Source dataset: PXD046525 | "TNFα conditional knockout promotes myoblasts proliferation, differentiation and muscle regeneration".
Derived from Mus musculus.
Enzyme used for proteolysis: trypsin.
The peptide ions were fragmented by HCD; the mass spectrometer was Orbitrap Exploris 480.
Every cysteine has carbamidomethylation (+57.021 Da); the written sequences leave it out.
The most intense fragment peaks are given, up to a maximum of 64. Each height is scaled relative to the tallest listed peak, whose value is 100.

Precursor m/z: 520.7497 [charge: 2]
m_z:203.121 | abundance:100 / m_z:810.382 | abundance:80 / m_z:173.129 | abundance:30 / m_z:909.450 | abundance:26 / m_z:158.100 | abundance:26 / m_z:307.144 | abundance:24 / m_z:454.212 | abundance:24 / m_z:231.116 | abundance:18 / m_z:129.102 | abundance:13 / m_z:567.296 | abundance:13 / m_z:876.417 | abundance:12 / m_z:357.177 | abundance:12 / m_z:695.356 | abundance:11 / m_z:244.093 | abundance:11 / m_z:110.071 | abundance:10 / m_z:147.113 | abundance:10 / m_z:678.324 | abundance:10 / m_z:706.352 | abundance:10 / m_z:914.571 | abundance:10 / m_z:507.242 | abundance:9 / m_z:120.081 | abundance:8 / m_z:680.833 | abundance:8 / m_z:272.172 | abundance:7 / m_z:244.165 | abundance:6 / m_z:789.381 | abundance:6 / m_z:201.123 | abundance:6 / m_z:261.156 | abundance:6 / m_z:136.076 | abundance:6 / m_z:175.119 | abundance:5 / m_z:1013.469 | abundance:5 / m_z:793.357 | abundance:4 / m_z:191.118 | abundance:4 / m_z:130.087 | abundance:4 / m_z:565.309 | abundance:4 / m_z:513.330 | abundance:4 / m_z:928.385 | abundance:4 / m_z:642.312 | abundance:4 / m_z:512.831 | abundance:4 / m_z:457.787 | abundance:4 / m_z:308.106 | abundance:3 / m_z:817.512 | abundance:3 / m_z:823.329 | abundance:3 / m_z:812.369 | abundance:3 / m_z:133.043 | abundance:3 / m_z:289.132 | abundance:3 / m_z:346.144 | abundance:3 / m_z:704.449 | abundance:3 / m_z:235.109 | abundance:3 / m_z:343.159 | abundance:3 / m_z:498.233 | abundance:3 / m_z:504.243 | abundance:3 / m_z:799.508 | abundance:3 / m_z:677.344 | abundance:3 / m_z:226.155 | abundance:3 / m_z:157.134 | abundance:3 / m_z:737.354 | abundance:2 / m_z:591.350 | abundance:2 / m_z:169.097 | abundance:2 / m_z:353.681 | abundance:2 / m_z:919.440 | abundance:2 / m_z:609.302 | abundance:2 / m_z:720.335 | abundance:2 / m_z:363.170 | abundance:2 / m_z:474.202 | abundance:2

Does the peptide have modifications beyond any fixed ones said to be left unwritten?
No modification to report.

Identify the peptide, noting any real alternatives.
- MVDQLFCK - 0.99

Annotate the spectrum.
203.121 → a2
810.382 → y6
909.450 → y7
307.144 → y2
454.212 → y3
231.116 → b2
129.102 → y1-H2O
567.296 → y4
357.177 → internal-DQL
695.356 → y5
244.093 → internal-DQ
147.113 → y1
678.324 → y5-NH3
120.081 → imm. F
793.357 → y6-NH3
130.087 → y1-NH3
308.106 → internal-FC
133.043 → imm. C(cam)
289.132 → y2-H2O
346.144 → b3
343.159 → internal-VDQ
504.243 → internal-DQLF
474.202 → b4
Probable co-eluting peptide: SLAYIHSFGICHR/3 at m/z 520.93, with y1 175.119, b2 201.123, y5 642.312, y6 789.381, y7 876.417, y8 1013.469